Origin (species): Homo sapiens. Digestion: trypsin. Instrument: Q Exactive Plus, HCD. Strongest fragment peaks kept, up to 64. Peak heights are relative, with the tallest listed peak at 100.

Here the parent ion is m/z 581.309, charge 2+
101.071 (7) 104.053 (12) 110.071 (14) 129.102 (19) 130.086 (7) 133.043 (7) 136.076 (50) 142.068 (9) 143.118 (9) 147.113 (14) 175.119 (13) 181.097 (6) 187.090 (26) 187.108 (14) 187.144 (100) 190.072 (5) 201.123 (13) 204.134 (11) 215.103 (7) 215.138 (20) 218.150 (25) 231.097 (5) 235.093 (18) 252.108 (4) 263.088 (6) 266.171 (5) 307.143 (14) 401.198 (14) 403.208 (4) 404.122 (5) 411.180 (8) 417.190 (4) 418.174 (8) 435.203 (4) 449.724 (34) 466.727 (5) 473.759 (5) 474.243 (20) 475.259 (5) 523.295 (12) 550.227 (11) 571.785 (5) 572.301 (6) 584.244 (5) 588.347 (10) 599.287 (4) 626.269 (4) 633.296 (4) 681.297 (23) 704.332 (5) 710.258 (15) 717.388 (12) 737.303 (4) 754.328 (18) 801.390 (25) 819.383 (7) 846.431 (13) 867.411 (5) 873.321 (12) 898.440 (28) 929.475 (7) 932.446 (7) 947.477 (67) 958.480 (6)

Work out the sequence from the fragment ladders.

Neutral mass 1160.603 Da (precursor m/z 581.309, 2+).

y ladder as read from the C-terminus, with water plus a proton (19.018) as the base:
y1 147.113: +128.095 = K
y2 204.134: +57.021 = G
y4 475.259: +271.125 = a gap that fits D + R (order open)
y5 588.347: +113.088 = L/I
y6 717.388: +129.041 = E
y7 846.431: +129.043 = E
y8 947.477: +101.046 = T
Gap from the last y ion to MH+: 214.13 = a gap that fits L/I + T (order open)

Series: b; read from: N-terminus; start: a proton (1.007):
b2 215.138: +214.131 = a gap that fits L/I + T (order open)
b ion 958.480: +743.342 = unidentified residues
From the last b ion up to MH+ less water: 185.12 = a gap that fits G + K (order open)

Sequence with mass gaps: {214.131}TEEL{271.125}GK. L stands for leucine or isoleucine, which have the same mass.

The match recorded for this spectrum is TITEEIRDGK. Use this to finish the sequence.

- TI: calculated 214.132, observed 214.131
- RD: calculated 271.128, observed 271.125
The whole peptide comes to 1160.604 Da, against 1160.603 measured.

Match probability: 0.99
Identified fragments:
* 129.102 = y(1)-H2O
* 130.086 = y(1)-NH3
* 147.113 = y(1)
* 187.108 = y(2)-NH3
* 187.144 = a(2)
* 204.134 = y(2)
* 215.138 = b(2)
* 474.243 = y(8)²⁺
* 475.259 = y(4)
* 572.301 = parent-H2O²⁺
* 588.347 = y(5)
* 717.388 = y(6)
* 846.431 = y(7)
* 929.475 = y(8)-H2O
* 947.477 = y(8)
* 958.480 = b(8)
Likely co-fragmented peptide: C(cam)IHNTAGIYC(cam)DQC(cam)K [z=3] - y(2) 307.143, b(3) 411.180, y(3) 435.203, y(4) 550.227, b(5) 626.269, y(5) 710.258, b(7) 754.328, b(8) 867.411, y(6) 873.321